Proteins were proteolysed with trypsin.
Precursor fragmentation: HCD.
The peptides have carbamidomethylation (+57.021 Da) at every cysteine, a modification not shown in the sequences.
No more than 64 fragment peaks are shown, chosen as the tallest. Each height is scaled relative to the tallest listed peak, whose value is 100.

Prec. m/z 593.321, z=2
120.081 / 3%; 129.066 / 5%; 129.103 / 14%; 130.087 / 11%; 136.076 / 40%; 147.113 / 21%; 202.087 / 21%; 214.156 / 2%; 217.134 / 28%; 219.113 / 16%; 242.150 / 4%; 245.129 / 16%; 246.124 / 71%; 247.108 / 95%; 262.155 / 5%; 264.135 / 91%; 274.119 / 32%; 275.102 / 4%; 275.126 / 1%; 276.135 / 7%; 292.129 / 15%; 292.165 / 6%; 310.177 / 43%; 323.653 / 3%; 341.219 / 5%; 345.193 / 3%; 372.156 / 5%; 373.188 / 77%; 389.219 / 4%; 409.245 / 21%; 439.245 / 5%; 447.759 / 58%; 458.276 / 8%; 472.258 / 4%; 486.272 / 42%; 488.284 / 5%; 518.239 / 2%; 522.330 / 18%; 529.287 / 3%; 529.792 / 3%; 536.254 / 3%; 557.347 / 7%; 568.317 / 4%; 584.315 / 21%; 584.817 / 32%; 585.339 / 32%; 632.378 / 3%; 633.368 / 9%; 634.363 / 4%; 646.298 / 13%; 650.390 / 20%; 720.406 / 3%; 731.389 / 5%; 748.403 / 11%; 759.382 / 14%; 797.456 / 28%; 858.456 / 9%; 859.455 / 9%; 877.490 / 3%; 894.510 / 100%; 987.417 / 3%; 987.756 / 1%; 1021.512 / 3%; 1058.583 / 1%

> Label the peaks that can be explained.
147.113 y1 +K, 310.177 y2 +Y, 409.245 y3 +V, 522.330 y4 +I, 650.390 y5 +Q, 797.456 y6 +F, 894.510 y7 +P, 447.759 y7²⁺, 529.287 y8²⁺ +Y, 292.129 b2 +QY, 536.254 b4 +PF, 129.103 y1-H2O, 130.087 y1-NH3, 292.165 y2-H2O, 877.490 y7-NH3, 439.245 y7-NH3²⁺, 274.119 b2-H2O, 275.102 b2-NH3, 372.156 b3-NH3, 518.239 b4-H2O, 646.298 b5-H2O, 759.382 b6-H2O, 858.456 b7-H2O, 1021.512 b8-H2O, 264.135 a2, 584.315 parent-H2O²⁺, 214.156 internal-QI-CO, 217.134 internal-PF-CO, 242.150 internal-QI, 245.129 internal-PF, 276.135 internal-FQ, 341.219 internal-QIV, 373.188 internal-PFQ, 389.219 internal-FQI, 486.272 internal-PFQI, 488.284 internal-FQIV, 585.339 internal-PFQIV, 748.403 internal-PFQIVY, 120.081 imm(F), 136.076 imm(Y), 529.792 y8²⁺ isotope, 859.455 b7-H2O isotope

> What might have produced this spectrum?
QYPFQIVYK (confident, 99%)

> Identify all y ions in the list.
y1, y2, y3, y4, y5, y6, y7 and y8.

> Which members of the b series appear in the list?
b2 and b4.

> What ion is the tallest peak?
m/z 894.510 is y7: the last 7 residues (PFQIVYK), charge 1+.

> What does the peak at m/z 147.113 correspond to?
m/z 147.113 is identified as y1, representing the last residue (K), charge 1+.